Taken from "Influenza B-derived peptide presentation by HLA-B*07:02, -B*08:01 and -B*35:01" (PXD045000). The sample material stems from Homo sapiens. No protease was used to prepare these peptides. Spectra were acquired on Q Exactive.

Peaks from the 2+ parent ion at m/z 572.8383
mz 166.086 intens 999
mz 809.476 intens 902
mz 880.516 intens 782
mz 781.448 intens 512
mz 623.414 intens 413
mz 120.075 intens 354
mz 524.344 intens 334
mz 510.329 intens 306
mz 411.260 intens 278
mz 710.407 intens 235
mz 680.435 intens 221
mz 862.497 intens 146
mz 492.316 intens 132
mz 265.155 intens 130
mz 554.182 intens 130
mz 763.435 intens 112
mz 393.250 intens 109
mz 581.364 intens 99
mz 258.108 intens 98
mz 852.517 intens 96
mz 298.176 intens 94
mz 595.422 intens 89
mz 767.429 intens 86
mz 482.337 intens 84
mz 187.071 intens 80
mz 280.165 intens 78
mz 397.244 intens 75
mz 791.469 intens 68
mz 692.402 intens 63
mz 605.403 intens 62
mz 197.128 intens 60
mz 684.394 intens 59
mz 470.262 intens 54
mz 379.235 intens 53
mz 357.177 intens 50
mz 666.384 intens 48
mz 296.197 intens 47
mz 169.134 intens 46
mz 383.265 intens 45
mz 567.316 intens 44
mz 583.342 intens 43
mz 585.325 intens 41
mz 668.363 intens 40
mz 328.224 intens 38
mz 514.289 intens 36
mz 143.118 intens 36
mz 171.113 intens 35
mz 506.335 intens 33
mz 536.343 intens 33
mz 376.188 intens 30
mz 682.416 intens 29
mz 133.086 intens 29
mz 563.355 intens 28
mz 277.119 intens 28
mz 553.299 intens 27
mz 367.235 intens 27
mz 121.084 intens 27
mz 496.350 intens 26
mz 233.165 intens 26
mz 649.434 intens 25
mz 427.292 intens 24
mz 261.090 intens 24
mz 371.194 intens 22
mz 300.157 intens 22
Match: VPVTLIGEAVF
Match probability: 99%
Chemical formula: C55H89N11O15
Theoretical neutral mass: 1143.6540 Da
Precursor mass error: +7.1 ppm
Cleavages seen: 9 of 10
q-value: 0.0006
Protein's organism: Homo sapiens
Annotation:
ion	m/z
int IG-CO	143.118
y1	166.086
a2	169.134
int IG	171.113
int GE	187.071
b2	197.128
int GEA	258.108
y2	265.155
int PVT-H2O	280.165
b3	296.197
int PVT	298.176
int IGE	300.157
int TLI	328.224
int GEAV	357.177
int IGEA	371.194
b4-H2O	379.235
b4	397.244
int PVTL	411.260
int VTLI	427.292
a5	482.337
b5-H2O	492.316
b5	510.329
int PVTLI	524.344
int PVTLIG	581.364
a6	595.422
b6-H2O	605.403
b6	623.414
b7	680.435
b8-H2O	791.469
b8	809.476
a9	852.517
b9-H2O	862.497
b9	880.516